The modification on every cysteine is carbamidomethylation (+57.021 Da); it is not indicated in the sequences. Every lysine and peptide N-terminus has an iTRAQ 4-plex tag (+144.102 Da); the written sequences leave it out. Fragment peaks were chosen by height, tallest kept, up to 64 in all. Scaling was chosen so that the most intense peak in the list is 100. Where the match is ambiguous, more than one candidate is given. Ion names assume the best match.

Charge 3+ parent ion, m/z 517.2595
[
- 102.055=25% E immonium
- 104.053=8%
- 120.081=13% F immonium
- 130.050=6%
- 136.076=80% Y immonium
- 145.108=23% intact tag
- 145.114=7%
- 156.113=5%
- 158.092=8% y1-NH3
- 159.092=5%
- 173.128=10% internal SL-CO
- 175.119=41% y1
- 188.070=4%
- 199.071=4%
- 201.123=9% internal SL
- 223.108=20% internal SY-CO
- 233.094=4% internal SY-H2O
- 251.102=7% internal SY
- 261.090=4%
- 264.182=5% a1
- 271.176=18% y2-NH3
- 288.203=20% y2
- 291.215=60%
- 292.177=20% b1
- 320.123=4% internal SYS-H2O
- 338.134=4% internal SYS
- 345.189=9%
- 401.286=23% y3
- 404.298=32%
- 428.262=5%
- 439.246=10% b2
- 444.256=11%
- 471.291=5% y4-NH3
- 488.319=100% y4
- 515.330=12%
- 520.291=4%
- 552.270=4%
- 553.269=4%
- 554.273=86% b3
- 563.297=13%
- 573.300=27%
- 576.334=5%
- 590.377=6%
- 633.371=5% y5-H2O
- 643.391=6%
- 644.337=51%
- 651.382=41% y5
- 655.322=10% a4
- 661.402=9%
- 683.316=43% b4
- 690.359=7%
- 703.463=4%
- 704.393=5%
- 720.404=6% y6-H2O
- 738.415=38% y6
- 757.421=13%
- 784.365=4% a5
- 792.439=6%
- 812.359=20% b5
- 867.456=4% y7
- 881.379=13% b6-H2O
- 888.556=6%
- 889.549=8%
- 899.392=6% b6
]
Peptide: FFDEESYSLLR
Match confidence: firm, 99%
Mods: only the fixed ones
Chemical formula: C69[13C]3H104N15[15N]O22
Calculated monoisotopic mass: 1548.7582 Da
Precursor error: -1.0 ppm
Explained intensity: 68%
Cleavages seen: 10 of 10
Protein's organism: Mus musculus
Measured neutral mass: 1548.757 Da

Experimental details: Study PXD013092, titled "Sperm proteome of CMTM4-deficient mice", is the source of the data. Sample origin: Mus musculus. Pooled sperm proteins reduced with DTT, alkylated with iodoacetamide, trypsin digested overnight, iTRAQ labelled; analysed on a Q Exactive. The sample: material: sperm; itraq mix: Cmtm4 knockout and wild type. Cleavage enzyme: trypsin. Spectra from Q Exactive.